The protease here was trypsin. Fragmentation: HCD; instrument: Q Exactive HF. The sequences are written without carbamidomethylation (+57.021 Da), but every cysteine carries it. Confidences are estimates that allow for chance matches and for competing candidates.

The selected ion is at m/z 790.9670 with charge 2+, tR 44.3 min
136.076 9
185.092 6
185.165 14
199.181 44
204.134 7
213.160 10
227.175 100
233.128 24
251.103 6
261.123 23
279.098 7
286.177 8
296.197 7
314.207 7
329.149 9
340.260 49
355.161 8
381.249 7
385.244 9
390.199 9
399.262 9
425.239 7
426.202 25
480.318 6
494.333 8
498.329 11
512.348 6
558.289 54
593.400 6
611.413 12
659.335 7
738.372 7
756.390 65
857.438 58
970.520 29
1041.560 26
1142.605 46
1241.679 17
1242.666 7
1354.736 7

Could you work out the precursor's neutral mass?
Result 1579.919 Da; calc: (m/z − 1.00728) × 2.

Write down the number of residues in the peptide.
Number of residues: 16.

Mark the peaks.
  227.18 b2
  756.39 y8
  857.44 y9
  558.29 y6
  340.26 b3
  1142.61 y12
  199.18 a2
  970.52 y10
  1041.56 y11
  1241.68 y13
  185.17 LV-CO internal
  611.41 b6
  213.16 LV internal
  390.20 y4
  385.24 LVTA internal
  355.16 PAGE internal
  286.18 TAI internal
  296.20 LVT-H2O internal
  738.37 y8-H2O
  204.13 y2
  659.34 y7
  314.21 LVT internal
  593.40 b6-H2O

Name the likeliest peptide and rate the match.
LILVTAITPTPAGEGK
Assignment confidence: 99%
Close rivals: none found